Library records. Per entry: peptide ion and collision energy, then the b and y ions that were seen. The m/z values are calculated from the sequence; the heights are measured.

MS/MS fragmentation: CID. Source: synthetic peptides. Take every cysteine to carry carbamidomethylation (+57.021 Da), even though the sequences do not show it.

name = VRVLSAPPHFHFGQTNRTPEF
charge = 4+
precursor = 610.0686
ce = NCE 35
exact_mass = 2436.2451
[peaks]
	355.245,3 b3+
	362.229,1 b7++
	392.182,2 y3+
	410.756,2 b8++
	414.568,1 b11+++
	432.714,1 y7++
	468.329,2 b4+
	479.285,2 b9++
	482.598,3 b13+++
	493.229,2 y4+
	494.237,1 y12+++
	496.743,2 y8++
	525.254,11 y9++
	539.923,3 y13+++
	552.819,7 b10++
	555.361,7 b5+
	558.967,3 b15+++
	572.274,3 y14+++
	598.788,13 y10++
	621.349,8 b11++
	626.398,13 b6+
	628.304,2 y16+++
	649.330,8 y5+
	667.318,2 y11++
	682.698,13 b18+++
	694.883,3 b12++
	715.048,3 b19+++
	723.451,8 b7+
	740.852,3 y12++
	758.063,100 b20+++
	763.373,6 y6+
	787.423,4 b14++
	809.381,5 y13++
	857.908,7 y14++
	864.421,4 y7+
	906.434,3 y15++
$$$$

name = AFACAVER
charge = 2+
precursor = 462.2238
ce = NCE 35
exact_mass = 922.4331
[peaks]
	175.119,9 y1+
	219.113,39 b2+
	290.150,14 b3+
	304.162,17 y2+
	317.652,1 y5++
	353.171,34 y6++
	403.230,18 y3+
	426.705,14 y7++
	450.181,12 b4+
	474.267,26 y4+
	521.218,8 b5+
	620.286,12 b6+
	634.298,43 y5+
	705.335,100 y6+
	749.329,7 b7+
$$$$

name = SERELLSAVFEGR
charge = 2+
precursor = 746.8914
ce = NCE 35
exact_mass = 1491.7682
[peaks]
	232.140,17 y2+
	339.682,1 y6++
	361.183,2 y3+
	373.183,9 b3+
	383.198,1 y7++
	439.740,2 y8++
	443.735,2 b8++
	493.269,1 b9++
	496.282,2 y9++
	502.226,7 b4+
	508.251,10 y4+
	560.803,1 y10++
	566.803,33 b10++
	607.320,11 y5+
	615.310,6 b5+
	631.325,4 b11++
	638.854,100 y11++
	659.836,3 b12++
	678.357,15 y6+
	703.375,6 y12++
	728.394,18 b6+
	765.389,38 y7+
	815.426,6 b7+
	878.473,30 y8+
	886.463,25 b8+
	985.531,28 b9+
	991.557,27 y9+
	1120.600,31 y10+
	1132.600,13 b10+
	1261.642,55 b11+
	1318.664,13 b12+
$$$$

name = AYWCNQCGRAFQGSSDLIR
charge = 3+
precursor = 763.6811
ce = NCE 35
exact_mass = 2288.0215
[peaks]
	235.108,2 b2+
	401.287,5 y3+
	421.187,7 b3+
	438.233,7 y8++
	511.767,5 y9++
	516.314,5 y4+
	581.218,7 b4+
	598.740,21 b9++
	603.346,14 y5+
	625.336,17 y11++
	634.258,48 b10++
	653.847,38 y12++
	690.378,17 y6+
	695.261,7 b5+
	707.793,52 b11++
	733.862,50 y13++
	747.400,71 y7+
	771.822,5 b12++
	797.891,29 y14++
	800.333,12 b13++
	823.319,10 b6+
	843.849,5 b14++
	854.913,64 y15++
	875.458,55 y8+
	887.365,5 b15++
	934.928,100 y16++
	944.878,5 b16++
	983.350,5 b7+
	1001.420,10 b17++
	1022.527,21 y9+
	1027.968,98 y17++
	1040.371,2 b8+
	1057.962,7 b18++
	1093.564,12 y10+
	1267.510,7 b10+
	1414.578,5 b11+
$$$$

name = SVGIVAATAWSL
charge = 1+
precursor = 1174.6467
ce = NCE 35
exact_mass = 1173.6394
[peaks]
	527.319,5 b6+
	598.356,12 b7+
	648.335,5 y6+
	699.404,11 b8+
	719.372,12 y7+
	770.441,65 b9+
	818.441,5 y8+
	931.525,5 y9+
	956.520,100 b10+
	988.546,9 y10+
	1043.552,68 b11+
	1087.615,3 y11+
$$$$

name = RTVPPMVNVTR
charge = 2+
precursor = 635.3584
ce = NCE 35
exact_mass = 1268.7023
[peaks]
	258.156,5 b2+
	276.167,10 y2+
	294.677,100 y5++
	341.689,75 b6++
	357.224,35 b3+
	360.197,45 y6++
	375.235,10 y3+
	391.223,20 b7++
	408.723,85 y7++
	448.245,15 b8++
	454.277,15 b4+
	457.250,65 y8++
	489.278,15 y4+
	497.779,20 b9++
	506.784,10 y9++
	548.303,35 b10++
	557.308,15 y10++
	588.346,15 y5+
	682.370,30 b6+
	781.439,40 b7+
	816.440,20 y7+
	895.482,35 b8+
	913.492,100 y8+
	994.550,30 b9+
	1012.561,45 y9+
	1095.598,65 b10+
	1113.609,95 y10+
$$$$

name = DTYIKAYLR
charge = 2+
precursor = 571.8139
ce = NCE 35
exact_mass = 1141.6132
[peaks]
	175.119,5 y1+
	217.082,3 b2+
	288.203,5 y2+
	325.703,9 y5++
	380.145,26 b3+
	382.245,10 y6++
	451.266,22 y3+
	463.777,63 y7++
	493.229,11 b4+
	514.300,100 y8++
	522.303,77 y4+
	650.398,95 y5+
	692.361,5 b6+
	763.482,40 y6+
	855.425,4 b7+
	926.546,10 y7+
	968.509,4 b8+
$$$$

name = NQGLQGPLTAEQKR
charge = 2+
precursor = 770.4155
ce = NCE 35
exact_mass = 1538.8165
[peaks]
	243.109,12 b2+
	300.130,18 b3+
	303.214,3 y2+
	413.214,10 b4+
	431.272,12 y3+
	471.772,2 y8++
	500.283,4 y9++
	541.273,7 b5+
	560.315,10 y4+
	564.312,7 y10++
	598.294,5 b6+
	620.854,7 y11++
	631.352,21 y5+
	649.365,51 y12++
	683.360,3 b13++
	695.347,6 b7+
	713.394,16 y13++
	732.400,18 y6+
	808.431,2 b8+
	845.484,2 y7+
	909.479,3 b9+
	942.537,41 y8+
	980.516,4 b10+
	999.558,100 y9+
	1109.559,8 b11+
	1127.617,47 y10+
	1237.617,2 b12+
	1240.701,5 y11+
	1297.722,18 y12+
	1365.712,5 b13+
$$$$

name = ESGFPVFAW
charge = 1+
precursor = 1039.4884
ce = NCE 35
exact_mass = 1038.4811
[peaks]
	421.172,2 b4+
	423.203,4 y3+
	518.225,2 b5+
	522.271,2 y4+
	617.293,26 b6+
	619.324,100 y5+
	764.361,43 b7+
	766.392,8 y6+
	823.414,8 y7+
	835.398,97 b8+
$$$$

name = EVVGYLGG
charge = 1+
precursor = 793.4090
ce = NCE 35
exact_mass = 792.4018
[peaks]
	385.208,1 b4+
	409.208,3 y4+
	466.230,8 y5+
	548.271,33 b5+
	565.298,32 y6+
	661.356,100 b6+
	718.377,37 b7+
$$$$

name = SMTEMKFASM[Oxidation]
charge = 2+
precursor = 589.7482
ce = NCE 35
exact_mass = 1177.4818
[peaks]
	166.053,2 y1+
	219.080,5 b2+
	253.085,7 y2+
	320.127,5 b3+
	324.122,3 y3+
	428.191,1 b7++
	449.170,3 b4+
	463.709,2 b8++
	471.191,10 y4+
	480.712,29 y8++
	507.225,7 b9++
	546.232,7 y9++
	580.211,100 b5+
	599.286,7 y5+
	708.305,3 b6+
	730.326,11 y6+
	855.374,2 b7+
	859.369,7 y7+
	926.411,10 b8+
	960.417,14 y8+
	1013.443,15 b9+
$$$$

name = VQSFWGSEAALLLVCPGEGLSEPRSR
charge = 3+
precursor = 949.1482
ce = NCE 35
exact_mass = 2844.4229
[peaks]
	592.805,2 y11++
	648.314,3 b5+
	672.820,7 y12++
	722.354,4 y13++
	778.896,7 y14++
	835.438,5 y15++
	891.980,3 y16++
	921.410,2 b8+
	927.499,6 y17++
	963.017,5 y18++
	1027.539,2 y19++
	1071.055,7 y20++
	1099.565,49 y21++
	1192.605,42 y22++
	1266.139,22 y23++
	1309.655,100 y24++
$$$$

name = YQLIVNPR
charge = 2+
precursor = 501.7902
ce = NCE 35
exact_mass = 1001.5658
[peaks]
	272.172,5 y2+
	292.129,51 b2+
	386.215,13 y3+
	405.213,25 b3+
	420.259,2 y7++
	485.283,33 y4+
	518.297,11 b4+
	598.367,37 y5+
	617.366,8 b5+
	711.451,100 y6+
	731.409,3 b6+
$$$$

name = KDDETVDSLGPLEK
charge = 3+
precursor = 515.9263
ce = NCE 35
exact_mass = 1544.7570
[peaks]
	243.650,3 y4++
	244.129,2 b2+
	272.160,3 y5++
	276.155,2 y2+
	328.703,3 y6++
	344.661,5 b6++
	372.219,5 y7++
	402.175,5 b7++
	429.732,13 y8++
	445.691,3 b8++
	479.266,19 y9++
	486.292,16 y4+
	488.199,26 b4+
	502.233,81 b9++
	530.743,15 b10++
	543.314,100 y5+
	579.270,2 b11++
	589.246,9 b5+
	635.812,2 b12++
	651.825,12 y12++
	656.398,6 y6+
	688.315,13 b6+
	700.333,9 b13++
	709.338,4 y13++
	743.430,5 y7+
	803.342,5 b7+
	858.457,6 y8+
	890.374,6 b8+
$$$$